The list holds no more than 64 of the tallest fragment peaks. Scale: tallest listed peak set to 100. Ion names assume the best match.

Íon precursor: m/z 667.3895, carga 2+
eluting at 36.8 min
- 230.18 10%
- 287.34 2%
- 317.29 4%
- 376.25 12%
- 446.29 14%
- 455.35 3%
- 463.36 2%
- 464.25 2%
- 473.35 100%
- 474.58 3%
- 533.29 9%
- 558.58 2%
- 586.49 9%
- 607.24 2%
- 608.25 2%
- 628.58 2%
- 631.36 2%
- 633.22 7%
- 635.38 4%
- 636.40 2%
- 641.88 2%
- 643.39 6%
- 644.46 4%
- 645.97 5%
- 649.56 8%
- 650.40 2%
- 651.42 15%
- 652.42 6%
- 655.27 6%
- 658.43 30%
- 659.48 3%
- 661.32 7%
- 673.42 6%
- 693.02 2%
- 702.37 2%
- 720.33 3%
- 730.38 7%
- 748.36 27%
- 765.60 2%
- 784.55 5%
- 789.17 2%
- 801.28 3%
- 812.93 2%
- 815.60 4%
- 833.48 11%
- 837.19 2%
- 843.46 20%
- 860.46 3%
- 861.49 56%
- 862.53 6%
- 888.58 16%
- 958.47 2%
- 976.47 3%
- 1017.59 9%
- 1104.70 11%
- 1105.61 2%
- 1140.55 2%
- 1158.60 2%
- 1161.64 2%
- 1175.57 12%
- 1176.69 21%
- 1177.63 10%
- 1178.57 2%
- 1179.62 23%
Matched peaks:
y1: 376.25
y2: 473.35
y3: 586.49
y4: 673.42
y6: 888.58
y7: 1017.59
b1: 317.29
b2: 446.29
b3: 533.29
b4: 661.32
b5: 748.36
b6: 861.49
b7: 958.47
y2-H2O: 455.35
y5-NH3: 784.55
b4-H2O: 643.39
b5-H2O: 730.38
b6-H2O: 843.46
a6: 833.48
p-H2O^2: 658.43
b6 isotope: 862.53
Proposed sequence: (+229.16)-SESQSLPK(+229.16), 99%
PTMs: a TMT 6/10/11-plex tag on the N-terminus and a TMT 6/10/11-plex tag on K8; Elemental formula: C52[13C]8H102N12[15N]2O19; Error: -0.8 ppm; Bond coverage: 7 of 7; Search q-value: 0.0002; Neutral mass: 1332.764 Da; Residues whose order the peaks leave open: none

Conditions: The sample was obtained from Homo sapiens. Sample details: fraction: 17. Proteolysis: trypsin. Note that the data were acquired on Orbitrap Fusion Lumos with CID fragmentation. Fragment masses are of low resolution, good to about 0.5 m/z.